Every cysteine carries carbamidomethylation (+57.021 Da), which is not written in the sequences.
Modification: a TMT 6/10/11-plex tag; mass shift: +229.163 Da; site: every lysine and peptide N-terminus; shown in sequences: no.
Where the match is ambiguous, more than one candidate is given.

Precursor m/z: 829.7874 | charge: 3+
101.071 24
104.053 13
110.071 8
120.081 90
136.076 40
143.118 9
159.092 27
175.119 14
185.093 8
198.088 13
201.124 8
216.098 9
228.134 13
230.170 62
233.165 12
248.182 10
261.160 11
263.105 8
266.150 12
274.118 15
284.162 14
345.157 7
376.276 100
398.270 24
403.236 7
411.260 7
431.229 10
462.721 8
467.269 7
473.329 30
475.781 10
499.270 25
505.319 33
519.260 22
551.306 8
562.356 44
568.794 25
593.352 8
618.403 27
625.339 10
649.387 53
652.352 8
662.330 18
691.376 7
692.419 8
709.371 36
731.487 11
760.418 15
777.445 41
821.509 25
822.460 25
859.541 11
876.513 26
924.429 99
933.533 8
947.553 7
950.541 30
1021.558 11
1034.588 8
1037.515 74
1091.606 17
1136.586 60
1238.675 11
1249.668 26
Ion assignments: Imm-Q = 101.071; Imm-F = 120.081; Imm-Y = 136.076; Imm-W = 159.092; int. QS-H2O = 198.088; int. QS = 216.098; int. VQ = 228.134; cleaved tag = 230.170; int. LF-CO = 233.165; int. LF = 261.160; int. FD = 263.105; int. SW = 274.118; y1 = 376.276; b3 = 499.270; y2 = 562.356; y3 = 649.387; b4 = 662.330; y4-NH3 = 760.418; y4 = 777.445; y5 = 876.513; b6 = 924.429; y6 = 947.553; y7 = 1034.588; b7 = 1037.515; y8 = 1091.606; b8 = 1136.586; y9 = 1238.675; b9 = 1249.668
Proposed sequence: PGDYFDLVLFGSAVQSWK 99%
Formula: C113[13C]8H177N23[15N]2O31
Calculated mass: 2486.3251 Da
Precursor mass error: +6.1 ppm
Explained intensity: 65%
Backbone bonds with an ion: 14 of 17
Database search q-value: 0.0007
Protein match: Inter-alpha-trypsin inhibitor heavy chain H1 (ITIH1, Q0VCM5)
Location: 319-336
Species: Bos taurus
Precursor neutral mass: 2486.340 Da
Residues the ladder does not order: P1-D3, F5-D6

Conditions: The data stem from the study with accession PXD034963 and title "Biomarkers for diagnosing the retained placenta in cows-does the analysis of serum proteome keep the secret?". The analysed material came from Bos taurus. The study asked whether the serum proteome of dairy cows reveals biomarkers of retained placenta. Serum collected 12-24 h after calving from 9 cows with retained placenta and 6 with physiologic puerperium was compared by TMT-labelled LC-MS/MS, with each run holding five samples plus a pooled internal standard. Conditions of this sample: material: serum; time: 12-24 h after calving; mixed groups: retained placenta and physiologic puerperium samples plus pooled internal standard. Proteolytic enzyme: trypsin. Spectra were acquired on Q Exactive.